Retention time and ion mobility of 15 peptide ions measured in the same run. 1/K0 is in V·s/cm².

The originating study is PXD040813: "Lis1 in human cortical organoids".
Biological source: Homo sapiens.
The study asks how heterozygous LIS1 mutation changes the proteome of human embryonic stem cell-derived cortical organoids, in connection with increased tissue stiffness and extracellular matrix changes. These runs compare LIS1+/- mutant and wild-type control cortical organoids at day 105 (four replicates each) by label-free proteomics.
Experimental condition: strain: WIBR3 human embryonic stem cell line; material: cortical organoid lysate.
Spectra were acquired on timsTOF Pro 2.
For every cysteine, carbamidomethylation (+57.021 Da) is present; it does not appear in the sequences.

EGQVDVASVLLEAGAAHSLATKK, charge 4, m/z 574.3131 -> 1/K0 0.824, RT 60.4 min
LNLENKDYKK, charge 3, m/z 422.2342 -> 1/K0 0.706, RT 8.6 min
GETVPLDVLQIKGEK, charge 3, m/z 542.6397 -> 1/K0 0.773, RT 52.3 min
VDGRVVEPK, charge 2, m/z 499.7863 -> 1/K0 0.857, RT 8.8 min
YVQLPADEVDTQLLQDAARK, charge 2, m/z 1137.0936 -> 1/K0 1.286, RT 60.4 min
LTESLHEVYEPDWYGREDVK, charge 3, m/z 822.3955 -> 1/K0 0.957, RT 50.0 min
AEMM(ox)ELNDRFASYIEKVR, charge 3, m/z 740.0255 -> 1/K0 0.907, RT 56.6 min
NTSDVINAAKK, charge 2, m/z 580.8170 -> 1/K0 0.888, RT 10.1 min
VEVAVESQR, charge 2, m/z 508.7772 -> 1/K0 0.818, RT 15.0 min
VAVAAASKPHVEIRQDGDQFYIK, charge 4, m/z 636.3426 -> 1/K0 0.912, RT 43.0 min
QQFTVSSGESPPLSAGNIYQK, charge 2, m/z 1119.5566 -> 1/K0 1.169, RT 51.6 min
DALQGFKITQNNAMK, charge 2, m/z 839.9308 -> 1/K0 1.095, RT 43.1 min
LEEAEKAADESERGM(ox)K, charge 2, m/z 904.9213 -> 1/K0 1.072, RT 9.1 min
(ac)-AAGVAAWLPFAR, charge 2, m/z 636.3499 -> 1/K0 0.933, RT 93.5 min
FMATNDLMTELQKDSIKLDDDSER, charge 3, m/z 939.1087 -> 1/K0 0.998, RT 67.2 min